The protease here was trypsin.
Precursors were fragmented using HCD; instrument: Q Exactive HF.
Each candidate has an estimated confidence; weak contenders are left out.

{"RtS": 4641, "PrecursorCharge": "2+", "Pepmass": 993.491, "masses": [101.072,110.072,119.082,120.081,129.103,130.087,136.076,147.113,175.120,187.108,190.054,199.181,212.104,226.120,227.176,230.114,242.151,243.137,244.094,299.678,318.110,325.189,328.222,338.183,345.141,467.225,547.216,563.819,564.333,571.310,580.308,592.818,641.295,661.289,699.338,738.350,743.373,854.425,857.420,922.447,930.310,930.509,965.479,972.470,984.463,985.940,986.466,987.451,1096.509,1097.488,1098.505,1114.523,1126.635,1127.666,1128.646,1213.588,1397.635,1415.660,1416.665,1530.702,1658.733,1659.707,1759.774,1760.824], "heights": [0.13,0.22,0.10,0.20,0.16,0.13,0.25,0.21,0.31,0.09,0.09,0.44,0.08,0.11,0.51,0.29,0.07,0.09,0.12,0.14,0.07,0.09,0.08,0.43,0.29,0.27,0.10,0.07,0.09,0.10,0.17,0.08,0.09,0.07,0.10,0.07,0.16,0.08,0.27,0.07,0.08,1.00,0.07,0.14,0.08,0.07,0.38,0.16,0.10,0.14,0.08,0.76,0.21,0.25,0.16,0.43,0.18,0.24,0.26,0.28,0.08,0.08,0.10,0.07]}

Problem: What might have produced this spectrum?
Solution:
1) LLTQDW[Oxidation]VQENYLEYR: highly likely

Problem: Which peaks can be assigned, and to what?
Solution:
175.12 y1
338.18 y2
467.23 y3
580.31 y4
743.37 y5
857.42 y6
986.47 y7
1114.52 y8
1213.59 y9
1415.66 y10
1530.70 y11
1658.73 y12
1759.77 y13
227.18 b2
328.22 b3
571.31 b5
1096.51 y8-H2O
1097.49 y8-NH3
1397.64 y10-H2O
699.34 y10-H2O^2
854.43 b7-H2O
199.18 a2
984.46 parent-H2O^2
212.10 int(TQ-H2O)
230.11 int(TQ)
244.09 int(QD)
318.11 int(DW[Oxidation])
345.14 int(TQD)
547.22 int(TQDW[Oxidation])
101.07 Q immonium
136.08 Y immonium
1416.67 y10 M+1